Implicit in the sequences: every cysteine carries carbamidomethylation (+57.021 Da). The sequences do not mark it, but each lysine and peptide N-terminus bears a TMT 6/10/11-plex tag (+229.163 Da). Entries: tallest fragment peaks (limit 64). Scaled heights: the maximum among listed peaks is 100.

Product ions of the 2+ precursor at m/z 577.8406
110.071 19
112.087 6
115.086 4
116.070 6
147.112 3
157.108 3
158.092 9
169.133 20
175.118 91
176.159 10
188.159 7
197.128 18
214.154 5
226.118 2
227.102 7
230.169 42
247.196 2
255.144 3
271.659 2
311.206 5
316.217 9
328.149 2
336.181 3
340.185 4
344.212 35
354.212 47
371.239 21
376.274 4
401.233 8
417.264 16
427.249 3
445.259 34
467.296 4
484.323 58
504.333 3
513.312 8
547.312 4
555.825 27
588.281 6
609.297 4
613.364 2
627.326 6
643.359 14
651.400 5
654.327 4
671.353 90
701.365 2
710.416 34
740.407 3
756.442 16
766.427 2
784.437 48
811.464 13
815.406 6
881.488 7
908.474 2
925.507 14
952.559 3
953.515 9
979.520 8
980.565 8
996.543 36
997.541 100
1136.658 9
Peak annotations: y1 = 175.12 | b4 = 671.35 | y4 = 484.32 | b5 = 784.44 | y3-NH3 = 354.21 | tag ion = 230.17 | b1 = 344.21 | b2 = 445.26 | y6 = 710.42 | y3 = 371.24 | internal PV-CO = 169.13 | internal PV = 197.13 | a5 = 756.44 | a2 = 417.26 | a4 = 643.36 | y7 = 811.46 | a1 = 316.22 | y1-NH3 = 158.09 | b7 = 980.57 | b6 = 881.49 | internal PE = 227.10 | R-NH3 immonium = 112.09 | y4-NH3 = 467.30 | internal PEI = 340.19 | b4-NH3 = 654.33 | b2-H2O = 427.25 | a7 = 952.56 | y1-H2O = 157.11 | b5-H2O = 766.43 | internal TPE = 328.15 | y5 = 613.36
Shortlist:
  NTPEIPVR - firm, 99%
Calculated monoisotopic mass: 1153.6658 Da
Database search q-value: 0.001
From protein: Deleted in malignant brain tumors 1 protein-like (NEMVEDRAFT_v1g199744, A7RNK2)
Location: 135-142
Precursor neutral mass: 1153.667 Da

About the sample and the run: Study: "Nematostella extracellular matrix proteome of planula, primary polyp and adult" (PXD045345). The sample comes from Nematostella vectensis. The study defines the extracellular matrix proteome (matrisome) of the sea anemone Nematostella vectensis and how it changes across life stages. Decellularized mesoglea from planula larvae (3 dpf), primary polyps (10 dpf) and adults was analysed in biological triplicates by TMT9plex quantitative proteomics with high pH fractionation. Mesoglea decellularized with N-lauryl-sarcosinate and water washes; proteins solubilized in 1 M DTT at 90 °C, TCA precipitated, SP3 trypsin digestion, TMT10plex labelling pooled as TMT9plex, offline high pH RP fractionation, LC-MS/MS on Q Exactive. Sample details: material: decellularized mesoglea (extracellular matrix). The protease used was trypsin. Recorded on Q Exactive.